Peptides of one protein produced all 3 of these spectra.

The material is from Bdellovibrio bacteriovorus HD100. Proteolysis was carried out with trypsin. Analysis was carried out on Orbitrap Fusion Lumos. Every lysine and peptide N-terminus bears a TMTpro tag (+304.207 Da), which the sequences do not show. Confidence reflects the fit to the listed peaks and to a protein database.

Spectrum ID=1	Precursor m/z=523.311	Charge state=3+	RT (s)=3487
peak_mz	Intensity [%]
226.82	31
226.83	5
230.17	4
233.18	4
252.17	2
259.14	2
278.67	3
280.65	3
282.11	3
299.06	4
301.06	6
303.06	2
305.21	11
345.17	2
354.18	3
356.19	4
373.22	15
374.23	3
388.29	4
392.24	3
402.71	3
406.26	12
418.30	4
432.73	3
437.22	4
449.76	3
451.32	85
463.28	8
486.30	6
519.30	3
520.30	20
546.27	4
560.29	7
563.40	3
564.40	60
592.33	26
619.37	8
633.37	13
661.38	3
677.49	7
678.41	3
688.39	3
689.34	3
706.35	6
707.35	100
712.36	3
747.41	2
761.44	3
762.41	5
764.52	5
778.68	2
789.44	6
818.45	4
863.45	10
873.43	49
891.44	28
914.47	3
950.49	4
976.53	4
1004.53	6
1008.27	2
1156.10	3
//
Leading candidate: TGEDPSLLK (high)
Assigned peaks: 305.21 whole tag; 406.26 b(1); 451.32 y(1); 463.28 b(2); 564.40 y(2); 592.33 b(3); 677.49 y(3); 689.34 b(4)-H2O; 707.35 b(4); 764.52 y(4); 863.45 a(6); 873.43 b(6)-H2O; 891.44 b(6); 976.53 a(7); 1004.53 b(7)
Likely interfering peptide: SQVSTEFIPTR/3 at m/z 523.62, with 373.22 y(3); 486.30 y(4); 520.30 b(2); 619.37 b(3); 633.37 y(5); 762.41 y(6); 950.49 y(8)

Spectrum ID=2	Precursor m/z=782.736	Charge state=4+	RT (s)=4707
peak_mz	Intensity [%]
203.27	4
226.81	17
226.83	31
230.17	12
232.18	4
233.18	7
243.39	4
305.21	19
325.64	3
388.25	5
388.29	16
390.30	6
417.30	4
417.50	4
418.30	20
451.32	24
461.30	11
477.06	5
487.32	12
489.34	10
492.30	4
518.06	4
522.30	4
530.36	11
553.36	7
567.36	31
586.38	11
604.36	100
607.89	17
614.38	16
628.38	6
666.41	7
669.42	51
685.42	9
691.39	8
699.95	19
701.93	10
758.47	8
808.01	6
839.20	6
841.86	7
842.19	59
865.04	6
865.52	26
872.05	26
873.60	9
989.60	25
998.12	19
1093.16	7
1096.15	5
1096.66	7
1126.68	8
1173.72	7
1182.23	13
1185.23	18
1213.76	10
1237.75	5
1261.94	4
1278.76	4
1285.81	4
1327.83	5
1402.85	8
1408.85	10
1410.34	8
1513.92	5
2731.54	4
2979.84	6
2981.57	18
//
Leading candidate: LADPKPTALVDLAKPAYK (high)
Assigned peaks: 305.21 whole tag; 390.30 a(1); 418.30 b(1); 451.32 y(1); 489.34 b(2); 530.36 internal PK; 567.36 b(5)++; 604.36 b(3); 607.89 y(5)++; 614.38 y(2); 666.41 b(7)++; 685.42 y(3); 699.95 y(7)++; 701.93 b(8)++; 758.47 b(9)++; 808.01 b(10)++; 842.19 y(15)+++; 865.52 b(11)++; 989.60 y(13)-NH3++; 998.12 y(13)++; 1285.81 y(6); 1402.85 b(8); 1513.92 y(8)

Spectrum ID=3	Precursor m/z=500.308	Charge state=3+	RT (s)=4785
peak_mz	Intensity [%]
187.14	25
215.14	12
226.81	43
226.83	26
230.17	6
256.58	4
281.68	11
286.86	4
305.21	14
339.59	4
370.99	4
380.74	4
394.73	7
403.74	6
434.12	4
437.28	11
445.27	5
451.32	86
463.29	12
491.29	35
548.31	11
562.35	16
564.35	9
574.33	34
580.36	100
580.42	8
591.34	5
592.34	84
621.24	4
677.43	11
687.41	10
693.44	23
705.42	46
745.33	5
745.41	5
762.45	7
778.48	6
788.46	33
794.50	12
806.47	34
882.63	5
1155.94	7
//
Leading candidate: WTLTLEK (high)
Assigned peaks: 187.14 internal TL-CO; 215.14 internal TL; 281.68 y(2)-H2O++; 305.21 whole tag; 451.32 y(1); 491.29 b(1); 562.35 y(2)-H2O; 564.35 a(2); 574.33 b(2)-H2O; 580.36 y(2); 592.34 b(2); 677.43 a(3); 687.41 b(3)-H2O; 693.44 y(3); 705.42 b(3); 778.48 a(4); 788.46 b(4)-H2O; 794.50 y(4); 806.47 b(4)

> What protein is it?
Putative lipoprotein (Bd0296, Q6MR05).